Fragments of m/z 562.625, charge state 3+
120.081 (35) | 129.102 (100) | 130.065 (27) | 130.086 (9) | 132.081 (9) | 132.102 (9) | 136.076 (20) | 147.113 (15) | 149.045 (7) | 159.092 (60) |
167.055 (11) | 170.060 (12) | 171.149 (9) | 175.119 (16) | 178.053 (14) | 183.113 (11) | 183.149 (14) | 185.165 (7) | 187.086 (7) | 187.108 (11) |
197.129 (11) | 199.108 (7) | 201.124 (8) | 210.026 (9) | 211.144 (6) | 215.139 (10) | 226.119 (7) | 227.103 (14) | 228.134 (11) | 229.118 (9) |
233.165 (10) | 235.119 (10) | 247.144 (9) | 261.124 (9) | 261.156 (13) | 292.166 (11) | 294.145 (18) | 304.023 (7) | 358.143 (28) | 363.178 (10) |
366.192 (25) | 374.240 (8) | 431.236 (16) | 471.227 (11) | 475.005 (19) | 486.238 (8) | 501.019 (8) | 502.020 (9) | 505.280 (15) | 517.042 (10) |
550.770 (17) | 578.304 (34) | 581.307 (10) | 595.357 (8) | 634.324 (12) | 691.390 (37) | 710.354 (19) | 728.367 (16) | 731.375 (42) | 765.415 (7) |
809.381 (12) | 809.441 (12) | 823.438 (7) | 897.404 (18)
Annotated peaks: 147.11: y(1) | 261.16: y(2) | 374.24: y(3) | 505.28: y(4) | 634.32: y(5) | 731.38: y(6) | 366.19: y(6)²⁺ | 728.37: b(6) | 129.10: y(1)-H2O | 130.09: y(1)-NH3 | 581.31: b(5)-H2O | 710.35: b(6)-H2O | 823.44: b(7)-H2O | 215.14: a(2) | 358.14: internal-PME | 471.23: internal-PMEI | 486.24: internal-KPME
Possible peptides: {"Q(deam)LKPMEINPEMLNK": "95%"}
PTMs: deamidation on Q1
Molecular formula: C73H124N18O23S2
Calculated mass: 1684.8528 Da
Bonds covered: 7 of 13
Protein match: Ubiquitin carboxyl-terminal hydrolase isozyme L1 (UCHL1, P09936)
Protein's organism: Homo sapiens
Observed mass: 1684.853 Da
Stretches of unproven order: Q1-E6, I7-N8

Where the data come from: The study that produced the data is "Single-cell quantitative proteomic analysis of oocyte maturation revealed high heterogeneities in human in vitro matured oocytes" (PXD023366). Derived from Homo sapiens. Conditions of this sample: material: oocyte (single cell); time: germinal vesicle stage; treatment: none (immature). Protease: trypsin. Instrument: Q Exactive HF (fragmentation by HCD).